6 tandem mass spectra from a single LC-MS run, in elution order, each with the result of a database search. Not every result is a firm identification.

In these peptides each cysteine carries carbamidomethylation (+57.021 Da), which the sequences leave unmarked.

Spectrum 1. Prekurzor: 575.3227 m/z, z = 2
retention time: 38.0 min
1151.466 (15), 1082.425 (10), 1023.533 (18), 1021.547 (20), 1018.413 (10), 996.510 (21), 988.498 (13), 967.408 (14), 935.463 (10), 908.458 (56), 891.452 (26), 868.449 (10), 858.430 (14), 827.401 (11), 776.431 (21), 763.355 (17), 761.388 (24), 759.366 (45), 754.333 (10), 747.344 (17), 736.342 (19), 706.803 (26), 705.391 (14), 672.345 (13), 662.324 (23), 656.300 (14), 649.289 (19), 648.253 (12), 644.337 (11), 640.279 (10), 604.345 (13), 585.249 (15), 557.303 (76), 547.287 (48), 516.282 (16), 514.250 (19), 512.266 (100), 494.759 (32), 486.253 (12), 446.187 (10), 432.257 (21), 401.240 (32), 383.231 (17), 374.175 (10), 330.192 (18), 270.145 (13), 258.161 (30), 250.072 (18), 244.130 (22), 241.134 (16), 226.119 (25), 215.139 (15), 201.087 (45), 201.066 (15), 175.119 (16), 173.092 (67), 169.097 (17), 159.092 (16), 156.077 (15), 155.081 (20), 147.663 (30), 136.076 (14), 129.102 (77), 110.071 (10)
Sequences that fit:
1. KLFVTNNASR (0.90)
Fragment matches:
175.12 → y1
662.32 → y6
761.39 → y7
908.46 → y8
1021.55 → y9
Likely co-fragmented peptide: YPDATTGTAVR/2 at m/z 576.29, with y6 604.35, y7 705.39, y8 776.43, y9 891.45

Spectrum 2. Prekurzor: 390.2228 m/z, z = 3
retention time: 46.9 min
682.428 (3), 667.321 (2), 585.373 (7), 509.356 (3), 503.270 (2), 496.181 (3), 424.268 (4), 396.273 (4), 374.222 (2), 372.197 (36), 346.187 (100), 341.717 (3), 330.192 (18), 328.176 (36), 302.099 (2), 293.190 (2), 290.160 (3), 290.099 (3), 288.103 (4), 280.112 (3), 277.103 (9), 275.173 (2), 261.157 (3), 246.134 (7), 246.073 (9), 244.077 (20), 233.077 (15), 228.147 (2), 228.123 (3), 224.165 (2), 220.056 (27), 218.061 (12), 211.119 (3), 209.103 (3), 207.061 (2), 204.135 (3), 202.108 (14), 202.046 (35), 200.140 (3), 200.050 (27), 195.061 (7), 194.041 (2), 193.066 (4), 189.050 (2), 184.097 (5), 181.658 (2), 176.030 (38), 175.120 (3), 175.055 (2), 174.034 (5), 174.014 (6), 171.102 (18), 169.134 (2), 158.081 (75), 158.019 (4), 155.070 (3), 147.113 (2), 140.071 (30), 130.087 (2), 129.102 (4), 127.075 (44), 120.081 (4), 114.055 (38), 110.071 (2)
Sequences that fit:
1. ARPVLEPMAGK (0.90)
Fragment matches:
147.11 → y1
204.14 → y2
275.17 → y3
503.27 → y5
228.15 → b2
424.27 → b4
129.10 → y1-H2O
130.09 → y1-NH3
211.12 → b2-NH3
396.27 → a4

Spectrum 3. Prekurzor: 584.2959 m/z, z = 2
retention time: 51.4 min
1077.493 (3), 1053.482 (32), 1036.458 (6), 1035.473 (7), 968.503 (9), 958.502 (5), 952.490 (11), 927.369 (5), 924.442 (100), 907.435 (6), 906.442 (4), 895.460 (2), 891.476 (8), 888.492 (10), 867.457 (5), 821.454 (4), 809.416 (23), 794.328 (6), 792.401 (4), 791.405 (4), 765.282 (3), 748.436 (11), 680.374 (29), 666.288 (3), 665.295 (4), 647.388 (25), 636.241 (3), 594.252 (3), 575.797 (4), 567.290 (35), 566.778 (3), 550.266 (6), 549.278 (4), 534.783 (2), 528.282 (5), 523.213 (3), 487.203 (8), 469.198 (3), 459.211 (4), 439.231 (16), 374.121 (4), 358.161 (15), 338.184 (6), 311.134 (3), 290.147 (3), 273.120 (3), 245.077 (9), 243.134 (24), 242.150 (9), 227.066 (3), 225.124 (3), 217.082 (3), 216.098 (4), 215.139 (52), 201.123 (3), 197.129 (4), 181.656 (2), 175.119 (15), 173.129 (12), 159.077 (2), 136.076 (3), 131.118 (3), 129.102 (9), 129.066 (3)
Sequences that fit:
1. TNGM[Oxidation]TPYLVR (0.90)
Fragment matches:
175.12 → y1
647.39 → y5
748.44 → y6
952.49 → y8
216.10 → b2
273.12 → b3
439.23 → y7-H2O^2+
888.49 → y8-CH4SO
136.08 → imm(Y)

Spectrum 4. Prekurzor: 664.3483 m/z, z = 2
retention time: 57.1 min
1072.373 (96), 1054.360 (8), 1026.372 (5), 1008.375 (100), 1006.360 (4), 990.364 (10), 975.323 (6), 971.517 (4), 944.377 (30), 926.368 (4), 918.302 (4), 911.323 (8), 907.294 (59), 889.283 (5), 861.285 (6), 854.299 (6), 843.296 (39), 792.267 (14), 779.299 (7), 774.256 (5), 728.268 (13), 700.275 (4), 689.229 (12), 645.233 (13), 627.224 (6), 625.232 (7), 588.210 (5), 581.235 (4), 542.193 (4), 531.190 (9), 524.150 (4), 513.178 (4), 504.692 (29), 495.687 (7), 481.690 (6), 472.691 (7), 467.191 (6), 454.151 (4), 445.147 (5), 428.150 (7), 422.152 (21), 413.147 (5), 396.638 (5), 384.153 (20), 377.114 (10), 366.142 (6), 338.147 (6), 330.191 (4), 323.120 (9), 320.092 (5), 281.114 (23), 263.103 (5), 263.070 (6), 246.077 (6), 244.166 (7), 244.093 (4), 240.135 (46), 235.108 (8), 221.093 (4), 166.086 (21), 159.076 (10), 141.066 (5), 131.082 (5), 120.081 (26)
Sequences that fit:
1. GEGLGAQVTGVDPK (0.60)
2. another sequence or form (0.40)
Fragment matches:
244.17 → y2
971.52 → y10
244.09 → b3
159.08 → a2

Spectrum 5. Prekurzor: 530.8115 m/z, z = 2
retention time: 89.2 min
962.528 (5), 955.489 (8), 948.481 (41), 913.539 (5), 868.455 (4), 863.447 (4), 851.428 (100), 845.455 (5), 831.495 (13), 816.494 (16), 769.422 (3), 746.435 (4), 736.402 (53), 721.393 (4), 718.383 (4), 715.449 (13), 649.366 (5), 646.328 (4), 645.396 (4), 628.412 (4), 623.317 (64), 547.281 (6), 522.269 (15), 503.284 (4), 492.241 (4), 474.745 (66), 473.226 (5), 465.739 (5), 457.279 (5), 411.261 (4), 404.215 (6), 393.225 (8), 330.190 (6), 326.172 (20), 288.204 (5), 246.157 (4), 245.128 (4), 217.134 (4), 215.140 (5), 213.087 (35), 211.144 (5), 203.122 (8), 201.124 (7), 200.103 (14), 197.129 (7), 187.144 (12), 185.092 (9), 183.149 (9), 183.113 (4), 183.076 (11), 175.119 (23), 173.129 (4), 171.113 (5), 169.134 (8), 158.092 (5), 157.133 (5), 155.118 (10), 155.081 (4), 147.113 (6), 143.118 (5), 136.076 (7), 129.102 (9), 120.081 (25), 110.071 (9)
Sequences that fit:
1. FPTSGIAVLR (0.90)
Fragment matches:
175.12 → y1
288.20 → y2
628.41 → y6
715.45 → y7
816.49 → y8
913.54 → y9
457.28 → y9^2+
245.13 → b2
158.09 → y1-NH3
217.13 → a2
120.08 → imm(F)
Likely co-fragmented peptide: LPDITEFAR/2 at m/z 531.29, with b2 211.14, y2 246.16, b3 326.17, y3 393.23, y4 522.27, y5 623.32, y6 736.40, y7 851.43, y8 948.48

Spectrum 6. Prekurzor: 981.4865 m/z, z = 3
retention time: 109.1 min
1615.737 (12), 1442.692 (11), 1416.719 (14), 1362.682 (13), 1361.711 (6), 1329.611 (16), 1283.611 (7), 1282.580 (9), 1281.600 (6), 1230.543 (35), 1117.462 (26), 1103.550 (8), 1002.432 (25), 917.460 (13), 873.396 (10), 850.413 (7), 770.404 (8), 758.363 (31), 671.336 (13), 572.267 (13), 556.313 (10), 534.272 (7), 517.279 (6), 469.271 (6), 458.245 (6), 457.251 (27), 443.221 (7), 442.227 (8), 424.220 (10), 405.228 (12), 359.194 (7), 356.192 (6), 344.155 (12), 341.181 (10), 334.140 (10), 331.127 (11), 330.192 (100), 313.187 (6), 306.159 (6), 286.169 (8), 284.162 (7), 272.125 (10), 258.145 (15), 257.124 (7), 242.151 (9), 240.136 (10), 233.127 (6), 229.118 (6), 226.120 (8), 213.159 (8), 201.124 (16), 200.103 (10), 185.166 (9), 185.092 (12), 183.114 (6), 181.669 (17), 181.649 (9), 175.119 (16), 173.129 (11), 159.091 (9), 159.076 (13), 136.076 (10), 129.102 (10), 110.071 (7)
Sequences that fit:
1. TGVTTVDSGAQLVVGDLVLDEDSHEVMR (0.99)
Fragment matches:
175.12 → y1
306.16 → y2
405.23 → y3
534.27 → y4
671.34 → y5
758.36 → y6
873.40 → y7
1002.43 → y8
1117.46 → y9
1230.54 → y10
1329.61 → y11
1442.69 → y12
159.08 → b2
258.15 → b3
359.19 → b4
240.14 → b3-H2O
341.18 → b4-H2O
442.23 → b5-H2O
257.12 → internal GAQ
272.13 → internal VGD
313.19 → internal AQL
331.13 → internal DSGA
344.16 → internal SGAQ
110.07 → imm(H)

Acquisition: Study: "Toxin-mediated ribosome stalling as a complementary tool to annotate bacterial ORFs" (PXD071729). Derived from Mycobacterium tuberculosis H37Rv. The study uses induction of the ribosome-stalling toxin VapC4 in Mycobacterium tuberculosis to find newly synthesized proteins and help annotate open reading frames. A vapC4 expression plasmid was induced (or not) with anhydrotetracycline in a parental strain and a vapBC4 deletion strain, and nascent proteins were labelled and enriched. Proteins were digested with trypsin. The mass spectrometer used for acquisition was Orbitrap Eclipse.